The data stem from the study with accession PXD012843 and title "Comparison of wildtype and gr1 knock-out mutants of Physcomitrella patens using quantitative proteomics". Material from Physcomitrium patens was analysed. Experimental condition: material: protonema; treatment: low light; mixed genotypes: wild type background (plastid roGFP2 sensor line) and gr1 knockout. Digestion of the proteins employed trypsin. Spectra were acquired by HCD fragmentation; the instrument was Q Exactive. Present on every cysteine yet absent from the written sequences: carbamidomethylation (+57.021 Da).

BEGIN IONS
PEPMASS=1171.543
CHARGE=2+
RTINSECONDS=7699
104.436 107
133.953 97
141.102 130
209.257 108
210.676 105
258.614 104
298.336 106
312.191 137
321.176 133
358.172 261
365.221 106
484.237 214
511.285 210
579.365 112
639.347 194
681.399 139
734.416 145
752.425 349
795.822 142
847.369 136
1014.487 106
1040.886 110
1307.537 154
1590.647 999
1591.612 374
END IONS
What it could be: {"APITQQLPGESDEEYAEYSSK": "90%"}
Mods: none | Matched intensity: 69% | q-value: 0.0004 | From protein: NAD-dependent epimerase/dehydratase domain-containing protein (LOC112275182, A9SEW4) | Position in protein: 126-146 | Residues the ladder does not order: A1-Q5, P8-E10, S11-E14, Y15-E17, S19-K21
Fragment annotation: 321.176 -> y3, 484.237 -> y4, 847.369 -> y7, 1307.537 -> y11, 1590.647 -> y14, 795.822 -> y14++, 511.285 -> b5, 639.347 -> b6, 752.425 -> b7, 365.221 -> b4-H2O, 734.416 -> b7-H2O, 141.102 -> a2, 312.191 -> int(PIT), 358.172 -> int(TQQ)